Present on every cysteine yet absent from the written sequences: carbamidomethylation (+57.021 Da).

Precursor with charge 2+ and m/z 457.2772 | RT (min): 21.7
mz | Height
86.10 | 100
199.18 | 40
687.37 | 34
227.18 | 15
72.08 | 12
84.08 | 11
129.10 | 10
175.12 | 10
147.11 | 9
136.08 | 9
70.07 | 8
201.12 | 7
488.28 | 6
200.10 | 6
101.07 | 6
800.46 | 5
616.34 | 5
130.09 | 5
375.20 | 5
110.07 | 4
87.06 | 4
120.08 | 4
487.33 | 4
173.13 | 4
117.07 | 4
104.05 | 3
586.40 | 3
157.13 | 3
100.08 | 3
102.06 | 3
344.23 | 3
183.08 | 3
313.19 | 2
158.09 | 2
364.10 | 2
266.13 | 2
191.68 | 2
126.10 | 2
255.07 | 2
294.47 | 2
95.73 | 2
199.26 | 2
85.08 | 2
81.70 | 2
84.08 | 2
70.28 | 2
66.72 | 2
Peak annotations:
ion	m/z
y1 +R	175.12
y3 +AE	375.20
y4 +I	488.28
y5 +Q	616.34
y6 +A	687.37
y7 +I	800.46
b2 +LI	227.18
y1-NH3	158.09
a2	199.18
int(AQ)	200.10
int(IAQ)	313.19
Imm-L/I	86.10
Imm-Q	101.07
Imm-E	102.06
Peptide candidates: {"LIAQIAER": "firm"}
Mods: none; Molecular formula: C40H72N12O12; Monoisotopic mass: 912.5393 Da; Error: +0.6 ppm; Intensity explained: 63%; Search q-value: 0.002; Protein's organism: Pseudoramibacter alactolyticus; Measured neutral mass: 912.540 Da

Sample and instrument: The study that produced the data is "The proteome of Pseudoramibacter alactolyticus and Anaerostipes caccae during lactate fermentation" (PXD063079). The study's record names Anaerostipes caccae and Pseudoramibacter alactolyticus. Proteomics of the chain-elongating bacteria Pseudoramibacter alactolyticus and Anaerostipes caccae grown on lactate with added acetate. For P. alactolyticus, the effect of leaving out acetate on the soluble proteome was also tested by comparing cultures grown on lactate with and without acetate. Mid-exponential cell pellets lysed by bead beating in deoxycholate/B-PER, TCA precipitation, reduction/alkylation, trypsin digestion, C18 tip cleanup; label-free nanoLC-MS/MS on Q Exactive, C18, positive mode, Top10 DDA. Sample details: material: cells; time: mid-exponential phase. Digest: trypsin. The peptide ions were fragmented by HCD; the mass spectrometer was Q Exactive.